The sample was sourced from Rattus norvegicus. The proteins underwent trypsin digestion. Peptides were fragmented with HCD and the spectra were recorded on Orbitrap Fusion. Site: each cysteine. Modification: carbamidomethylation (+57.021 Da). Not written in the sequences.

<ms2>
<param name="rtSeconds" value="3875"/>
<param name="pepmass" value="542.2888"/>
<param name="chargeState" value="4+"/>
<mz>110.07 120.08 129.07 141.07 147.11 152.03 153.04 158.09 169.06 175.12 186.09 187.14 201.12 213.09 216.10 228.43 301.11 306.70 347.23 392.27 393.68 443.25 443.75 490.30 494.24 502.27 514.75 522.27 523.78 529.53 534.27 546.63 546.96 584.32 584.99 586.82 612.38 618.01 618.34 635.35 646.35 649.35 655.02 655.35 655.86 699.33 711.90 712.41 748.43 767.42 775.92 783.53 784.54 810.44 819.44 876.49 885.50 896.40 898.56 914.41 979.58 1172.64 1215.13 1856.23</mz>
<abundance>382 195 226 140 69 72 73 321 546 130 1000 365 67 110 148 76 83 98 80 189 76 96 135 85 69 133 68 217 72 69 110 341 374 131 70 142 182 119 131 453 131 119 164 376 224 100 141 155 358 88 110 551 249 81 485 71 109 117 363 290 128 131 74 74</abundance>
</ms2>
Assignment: GQETISQLHSTVHLIEFAR [very high]
Chemical formula: C95H152N28O30
Calculated monoisotopic mass: 2165.1229 Da
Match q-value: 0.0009
From protein: Perilipin (Plin2, A0A8I6AJ35)
Protein positions: 277-295
Organism: Rattus norvegicus
Identified fragments: immonium H (110.07); immonium F (120.08); a2 (158.09); b2-NH3 (169.06); y1 (175.12); b2 (186.09); int. IS (201.12); int. SQ (216.10); y7²⁺ (443.25); y4 (522.27); y14³⁺ (546.63); y14³⁺ 13C (546.96); y15³⁺ (584.32); y10²⁺ (586.82); y16³⁺ (618.01); y5 (635.35); y11-H2O²⁺ (646.35); y11²⁺ (655.35); y12²⁺ (711.90); y6 (748.43); y13-NH3²⁺ (767.42); y13²⁺ (775.92); y14-H2O²⁺ (810.44); y14²⁺ (819.44); y7 (885.50); y10 (1172.64)
Probable co-eluting peptide: NADPILISLK (2+, m/z 542.32): y1 (147.11); b3 (301.11); y3 (347.23); y7 (783.53); y8 (898.56)